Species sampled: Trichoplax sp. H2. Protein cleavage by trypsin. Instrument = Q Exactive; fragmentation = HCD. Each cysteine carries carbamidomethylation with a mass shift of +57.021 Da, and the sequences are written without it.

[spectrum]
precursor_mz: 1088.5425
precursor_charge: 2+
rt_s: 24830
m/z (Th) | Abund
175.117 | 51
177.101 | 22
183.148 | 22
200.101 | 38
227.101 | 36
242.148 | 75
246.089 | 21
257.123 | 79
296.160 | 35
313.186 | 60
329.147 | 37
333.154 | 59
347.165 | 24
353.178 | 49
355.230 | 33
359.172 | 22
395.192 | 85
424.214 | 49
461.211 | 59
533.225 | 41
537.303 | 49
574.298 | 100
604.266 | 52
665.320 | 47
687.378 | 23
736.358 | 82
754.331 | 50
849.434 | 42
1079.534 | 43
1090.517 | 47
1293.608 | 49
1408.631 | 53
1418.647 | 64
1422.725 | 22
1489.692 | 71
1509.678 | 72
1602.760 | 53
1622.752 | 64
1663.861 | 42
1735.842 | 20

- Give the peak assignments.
  y1 = 175.117, y3 = 347.165, y5 = 533.225, y6 = 604.266, y12 = 1293.608, y13 = 1408.631, y14 = 1509.678, y15 = 1622.752, y16 = 1735.842, b2 = 200.101, b3 = 313.186, b3-NH3 = 296.160, b4-NH3 = 424.214, b5-NH3 = 537.303, parent-H2O++ = 1079.534, internal LAG = 242.148, internal LQL = 355.230

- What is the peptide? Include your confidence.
  QALQLLTDSVNEFLAGEGDR, 99%

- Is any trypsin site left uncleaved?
  Missed sites: 0.

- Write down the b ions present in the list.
  b2 and b3.

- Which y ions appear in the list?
  y1, y3, y5, y6, y12, y13, y14, y15 and y16.